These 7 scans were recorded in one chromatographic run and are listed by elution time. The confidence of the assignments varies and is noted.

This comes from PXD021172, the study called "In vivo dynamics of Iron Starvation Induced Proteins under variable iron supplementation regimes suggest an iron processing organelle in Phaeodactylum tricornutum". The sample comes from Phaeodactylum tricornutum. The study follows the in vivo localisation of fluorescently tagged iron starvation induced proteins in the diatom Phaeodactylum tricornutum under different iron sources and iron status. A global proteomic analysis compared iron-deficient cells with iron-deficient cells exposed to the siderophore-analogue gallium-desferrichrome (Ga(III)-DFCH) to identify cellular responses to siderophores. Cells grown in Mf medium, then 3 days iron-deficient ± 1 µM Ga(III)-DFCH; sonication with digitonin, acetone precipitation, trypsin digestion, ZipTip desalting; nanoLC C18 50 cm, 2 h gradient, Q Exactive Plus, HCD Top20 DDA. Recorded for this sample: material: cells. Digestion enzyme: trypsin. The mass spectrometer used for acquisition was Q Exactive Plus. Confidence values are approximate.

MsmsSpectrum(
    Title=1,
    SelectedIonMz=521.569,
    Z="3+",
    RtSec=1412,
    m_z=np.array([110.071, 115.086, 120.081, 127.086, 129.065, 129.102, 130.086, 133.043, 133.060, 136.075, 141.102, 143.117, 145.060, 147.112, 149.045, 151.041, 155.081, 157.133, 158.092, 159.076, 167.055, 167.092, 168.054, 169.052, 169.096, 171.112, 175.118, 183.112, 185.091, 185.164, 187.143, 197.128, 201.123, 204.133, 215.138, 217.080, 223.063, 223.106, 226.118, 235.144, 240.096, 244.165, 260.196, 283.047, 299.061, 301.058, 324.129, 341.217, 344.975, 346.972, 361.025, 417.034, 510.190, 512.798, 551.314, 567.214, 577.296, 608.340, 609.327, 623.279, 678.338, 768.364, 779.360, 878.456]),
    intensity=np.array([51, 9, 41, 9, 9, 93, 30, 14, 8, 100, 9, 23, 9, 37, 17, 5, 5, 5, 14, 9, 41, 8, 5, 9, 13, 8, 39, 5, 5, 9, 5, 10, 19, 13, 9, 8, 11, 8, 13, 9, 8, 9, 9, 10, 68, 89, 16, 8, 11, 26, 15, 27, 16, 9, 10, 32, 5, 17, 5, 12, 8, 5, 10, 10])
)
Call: (cam)-HEQDLDC(cam)GGAYIK (prob. 0.45); else H(cam)EQDLDC(cam)GGAYIK (prob. 0.20); else HE(cam)QDLDC(cam)GGAYIK (prob. 0.10); else anything else (prob. 0.25)
Same sequence; the site is what is uncertain.
Matched peaks for the leading candidate: 147.112 is y1, 260.196 is y2, 551.314 is y5, 608.340 is y6, 768.364 is y7, 324.129 is b2, 567.214 is b4, 129.102 is y1-H2O, 130.086 is y1-NH3, 167.092 is a1, 110.071 is imm H, 133.043 is imm C(cam), 136.075 is imm Y

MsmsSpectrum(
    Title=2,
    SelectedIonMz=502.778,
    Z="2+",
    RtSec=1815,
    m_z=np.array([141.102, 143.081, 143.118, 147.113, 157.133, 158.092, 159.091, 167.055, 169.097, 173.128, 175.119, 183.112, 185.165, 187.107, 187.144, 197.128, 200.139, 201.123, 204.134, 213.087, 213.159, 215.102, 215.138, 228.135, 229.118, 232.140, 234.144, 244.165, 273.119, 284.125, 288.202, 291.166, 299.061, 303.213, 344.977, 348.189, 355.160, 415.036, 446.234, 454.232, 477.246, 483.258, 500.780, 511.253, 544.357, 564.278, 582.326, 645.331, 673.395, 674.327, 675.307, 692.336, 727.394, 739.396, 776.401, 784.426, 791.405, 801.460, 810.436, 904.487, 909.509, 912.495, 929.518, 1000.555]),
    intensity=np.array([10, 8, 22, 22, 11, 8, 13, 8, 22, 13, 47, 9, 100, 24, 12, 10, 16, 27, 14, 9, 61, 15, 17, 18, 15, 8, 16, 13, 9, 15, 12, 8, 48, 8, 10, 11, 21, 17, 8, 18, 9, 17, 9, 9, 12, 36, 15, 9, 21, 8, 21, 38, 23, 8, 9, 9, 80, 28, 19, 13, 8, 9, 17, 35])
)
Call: VLVQSGWSK selected as M+1 (prob. 0.90)
Elemental formula: C46H74N12O13 | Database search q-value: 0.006 | Residues whose order the peaks leave open: G6-W7
Matched peaks: 147.113 is y1, 234.144 is y2, 477.246 is y4, 564.278 is y5, 692.336 is y6, 791.405 is y7, 904.487 is y8, 213.159 is b2, 674.327 is y6-H2O, 675.307 is y6-NH3, 185.165 is a2, 273.119 is QSG internal, 159.091 is imm W

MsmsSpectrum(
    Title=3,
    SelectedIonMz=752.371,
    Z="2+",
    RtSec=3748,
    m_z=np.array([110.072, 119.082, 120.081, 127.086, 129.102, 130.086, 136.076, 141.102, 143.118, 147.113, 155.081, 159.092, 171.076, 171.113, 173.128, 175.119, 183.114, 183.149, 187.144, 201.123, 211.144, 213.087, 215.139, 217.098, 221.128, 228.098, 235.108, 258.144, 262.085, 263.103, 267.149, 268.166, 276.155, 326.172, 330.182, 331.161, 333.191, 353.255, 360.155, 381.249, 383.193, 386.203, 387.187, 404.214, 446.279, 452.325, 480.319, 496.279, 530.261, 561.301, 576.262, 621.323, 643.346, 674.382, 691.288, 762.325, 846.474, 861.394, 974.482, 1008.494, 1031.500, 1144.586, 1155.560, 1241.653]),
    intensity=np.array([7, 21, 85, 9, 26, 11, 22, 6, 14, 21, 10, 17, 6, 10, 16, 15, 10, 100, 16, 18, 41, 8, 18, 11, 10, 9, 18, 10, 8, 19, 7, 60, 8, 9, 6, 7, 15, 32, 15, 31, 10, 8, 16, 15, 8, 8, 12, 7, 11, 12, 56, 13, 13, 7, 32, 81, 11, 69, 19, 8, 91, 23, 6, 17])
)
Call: FDPLGLVADGDQEK (prob. 0.99)
Elemental formula: C66H102N16O24 | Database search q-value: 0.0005 | Peptide ends: one end was not made by the enzyme | Residues whose order the peaks leave open: F1-D2, G10-D11
Matched peaks: 147.113 is y1, 276.155 is y2, 404.214 is y3, 576.262 is y5, 691.288 is y6, 762.325 is y7, 861.394 is y8, 974.482 is y9, 1031.500 is y10, 1144.586 is y11, 621.323 is y12++, 263.103 is b2, 360.155 is b3, 530.261 is b5, 643.346 is b6, 129.102 is y1-H2O, 130.086 is y1-NH3, 258.144 is y2-H2O, 386.203 is y3-H2O, 387.187 is y3-NH3, 235.108 is a2, 143.118 is LG-CO internal, 171.113 is LG internal, 183.149 is PL-CO internal, 211.144 is PL internal, 213.087 is DP internal, 268.166 is PLG internal, 326.172 is DPL internal, 381.249 is PLGL internal, 383.193 is DPLG internal, 480.319 is PLGLV internal, 120.081 is imm F

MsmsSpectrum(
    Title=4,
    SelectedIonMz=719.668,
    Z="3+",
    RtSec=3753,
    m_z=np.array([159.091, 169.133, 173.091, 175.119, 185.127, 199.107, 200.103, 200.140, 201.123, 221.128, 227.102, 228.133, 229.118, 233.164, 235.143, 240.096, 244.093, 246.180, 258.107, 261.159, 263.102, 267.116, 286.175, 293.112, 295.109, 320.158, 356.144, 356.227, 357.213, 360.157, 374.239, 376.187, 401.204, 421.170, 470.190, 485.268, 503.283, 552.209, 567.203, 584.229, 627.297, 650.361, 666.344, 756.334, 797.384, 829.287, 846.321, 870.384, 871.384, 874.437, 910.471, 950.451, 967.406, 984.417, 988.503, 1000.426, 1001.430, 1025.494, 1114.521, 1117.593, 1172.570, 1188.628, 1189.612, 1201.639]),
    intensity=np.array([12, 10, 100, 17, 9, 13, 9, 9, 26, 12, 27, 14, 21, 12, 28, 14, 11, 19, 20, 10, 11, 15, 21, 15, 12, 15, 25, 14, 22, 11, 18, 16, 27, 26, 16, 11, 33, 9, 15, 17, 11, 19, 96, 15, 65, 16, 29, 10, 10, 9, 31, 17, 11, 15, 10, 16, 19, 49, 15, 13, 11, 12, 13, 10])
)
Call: TALDPEENNFDLMYEQVK selected as M+1 (prob. 0.99)
Elemental formula: C94H142N22O34S | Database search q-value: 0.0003 | Residues whose order the peaks leave open: T1-A2, P5-E6, V17-K18
Matched peaks: 246.180 is y2, 374.239 is y3, 503.283 is y4, 666.344 is y5, 797.384 is y6, 910.471 is y7, 1025.494 is y8, 1172.570 is y9, 173.091 is b2, 286.175 is b3, 401.204 is b4, 627.297 is b6, 756.334 is b7, 870.384 is b8, 984.417 is b9, 356.227 is y3-H2O, 357.213 is y3-NH3, 485.268 is y4-H2O, 967.406 is b9-NH3, 185.127 is AL internal, 199.107 is PE-CO internal, 200.140 is QV-CO internal, 201.123 is LD-CO internal, 227.102 is PE internal, 228.133 is QV internal, 229.118 is LD internal, 240.096 is EQ-H2O internal, 244.093 is EN internal, 258.107 is EQ internal, 263.102 is FD internal, 267.116 is MY-CO internal, 293.112 is YE internal, 295.109 is MY internal, 356.144 is PEE internal, 360.157 is DLM internal, 376.187 is FDL internal, 421.170 is YEQ internal, 470.190 is PEEN internal, 552.209 is MYEQ internal, 584.229 is PEENN internal, 871.384 is b8 isotope

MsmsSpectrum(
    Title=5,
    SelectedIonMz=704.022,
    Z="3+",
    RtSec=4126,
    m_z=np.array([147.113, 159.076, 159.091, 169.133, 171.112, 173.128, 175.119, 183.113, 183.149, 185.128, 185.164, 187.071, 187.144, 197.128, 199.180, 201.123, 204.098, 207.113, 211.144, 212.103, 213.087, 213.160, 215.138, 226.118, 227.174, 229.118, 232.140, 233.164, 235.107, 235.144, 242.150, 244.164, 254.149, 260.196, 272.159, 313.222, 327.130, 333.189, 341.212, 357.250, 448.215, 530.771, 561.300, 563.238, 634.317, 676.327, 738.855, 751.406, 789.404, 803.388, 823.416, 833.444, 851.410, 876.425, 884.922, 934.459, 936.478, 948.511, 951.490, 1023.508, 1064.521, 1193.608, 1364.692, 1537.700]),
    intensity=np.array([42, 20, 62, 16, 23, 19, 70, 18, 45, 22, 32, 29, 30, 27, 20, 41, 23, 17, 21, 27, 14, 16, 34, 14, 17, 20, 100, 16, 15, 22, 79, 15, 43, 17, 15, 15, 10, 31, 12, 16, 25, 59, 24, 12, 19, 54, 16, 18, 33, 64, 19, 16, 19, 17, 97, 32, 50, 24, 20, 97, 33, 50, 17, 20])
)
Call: AGLVYSITEDIRDDITDGR selected as M+1 (prob. 0.99)
Elemental formula: C89H145N25O34 | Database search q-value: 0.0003 | Residues whose order the peaks leave open: A1-L3, S6-D10, I11-D13, T16-D17
Matched peaks: 175.119 is y1, 232.140 is y2, 448.215 is y4, 561.300 is y5, 676.327 is y6, 530.771 is y9++, 803.388 is y14++, 884.922 is y15++, 934.459 is y16++, 242.150 is b3

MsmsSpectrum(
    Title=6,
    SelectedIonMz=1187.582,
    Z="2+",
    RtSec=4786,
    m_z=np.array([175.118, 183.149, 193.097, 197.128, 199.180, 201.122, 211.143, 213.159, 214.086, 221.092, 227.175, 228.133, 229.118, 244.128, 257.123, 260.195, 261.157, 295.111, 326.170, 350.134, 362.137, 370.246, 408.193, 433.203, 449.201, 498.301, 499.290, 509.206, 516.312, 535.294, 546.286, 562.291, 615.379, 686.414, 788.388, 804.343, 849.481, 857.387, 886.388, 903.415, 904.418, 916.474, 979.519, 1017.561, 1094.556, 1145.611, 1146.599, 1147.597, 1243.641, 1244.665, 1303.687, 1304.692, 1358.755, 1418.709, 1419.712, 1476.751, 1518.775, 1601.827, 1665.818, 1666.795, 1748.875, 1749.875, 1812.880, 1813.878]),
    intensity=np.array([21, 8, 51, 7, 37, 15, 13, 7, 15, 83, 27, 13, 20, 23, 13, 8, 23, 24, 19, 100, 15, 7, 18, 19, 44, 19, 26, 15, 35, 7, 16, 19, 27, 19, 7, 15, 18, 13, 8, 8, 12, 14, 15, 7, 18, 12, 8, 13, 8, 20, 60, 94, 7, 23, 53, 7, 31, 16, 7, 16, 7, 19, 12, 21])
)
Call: unidentified

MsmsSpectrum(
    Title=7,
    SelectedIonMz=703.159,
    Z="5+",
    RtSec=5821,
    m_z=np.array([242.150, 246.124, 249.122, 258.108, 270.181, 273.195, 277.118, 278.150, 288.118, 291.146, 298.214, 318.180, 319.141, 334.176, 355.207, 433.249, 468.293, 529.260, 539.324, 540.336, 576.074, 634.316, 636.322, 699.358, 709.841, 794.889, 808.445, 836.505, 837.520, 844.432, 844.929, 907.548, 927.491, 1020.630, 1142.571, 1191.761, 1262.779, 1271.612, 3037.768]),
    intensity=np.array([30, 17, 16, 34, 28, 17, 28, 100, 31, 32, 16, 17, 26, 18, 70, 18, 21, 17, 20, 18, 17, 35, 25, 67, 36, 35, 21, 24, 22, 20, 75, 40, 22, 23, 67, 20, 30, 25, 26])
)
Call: FQSTAVLALQEASEAYLVGLFEDTNLC(cam)AIHAK selected as M+2 (prob. 0.90)
Elemental formula: C157H245N39O50S | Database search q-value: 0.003 | Residues whose order the peaks leave open: F1-V6, L7-L17, G19-L20, D23-L26, H30-K32
Matched peaks: 355.207 is y3, 468.293 is y4, 539.324 is y5, 699.358 is y6, 1142.571 is y10, 1271.612 is y11, 709.841 is y12++, 794.889 is y14++, 844.432 is y15++, 634.316 is b6, 270.181 is LVG internal, 288.118 is EAS internal, 298.214 is LAL internal, 318.180 is GLF internal, 844.929 is y15++ isotope